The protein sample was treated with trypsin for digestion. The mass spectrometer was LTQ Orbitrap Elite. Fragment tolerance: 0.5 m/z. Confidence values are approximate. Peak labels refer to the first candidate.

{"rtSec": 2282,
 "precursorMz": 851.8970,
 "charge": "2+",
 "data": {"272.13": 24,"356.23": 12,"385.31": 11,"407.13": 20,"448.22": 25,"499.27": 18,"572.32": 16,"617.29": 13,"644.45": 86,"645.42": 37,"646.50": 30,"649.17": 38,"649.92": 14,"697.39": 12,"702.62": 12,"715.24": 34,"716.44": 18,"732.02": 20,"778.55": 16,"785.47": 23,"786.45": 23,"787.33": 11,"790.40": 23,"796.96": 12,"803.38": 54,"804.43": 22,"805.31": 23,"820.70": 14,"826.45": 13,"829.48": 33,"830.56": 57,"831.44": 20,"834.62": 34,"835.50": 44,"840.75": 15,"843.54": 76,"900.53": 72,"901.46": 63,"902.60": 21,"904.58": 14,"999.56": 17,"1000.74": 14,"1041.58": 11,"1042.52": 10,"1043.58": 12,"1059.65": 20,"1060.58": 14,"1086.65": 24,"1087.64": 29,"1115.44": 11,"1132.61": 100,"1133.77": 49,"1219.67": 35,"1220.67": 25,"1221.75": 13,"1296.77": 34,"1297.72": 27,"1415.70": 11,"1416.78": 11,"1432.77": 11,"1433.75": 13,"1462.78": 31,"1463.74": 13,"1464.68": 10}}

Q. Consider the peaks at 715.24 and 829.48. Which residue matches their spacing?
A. The interval measures 114.24 and matches asparagine (N), residue mass 114.04.

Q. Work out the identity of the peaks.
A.
y4+	448.22
y6+ +PV	644.45
y7+ +A	715.24
y8+ +N	829.48
y9+ +A	900.53
y10+ +V	999.56
y11+ +S	1086.65
y13+ +PL	1296.77
y13++	649.17
b3+ +C[Carbamidomethyl]MD	407.13
b5+ +PL	617.29
b7+ +SV	803.38
b10+ +ANA	1059.65
b7-H2O+	785.47
b10-H2O+	1041.58
y7-H2O+ or y14-H2O++	697.39
y6+ M+1	645.42
b7+ M+1	804.43
b10+ M+1	1060.58
y13+ M+1	1297.72

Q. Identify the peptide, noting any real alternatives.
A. C[Carbamidomethyl]MDPLSVANAPVSEGR
Certainty: 99%

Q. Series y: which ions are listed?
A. y4, y6, y7, y8, y9, y10, y11 and y13.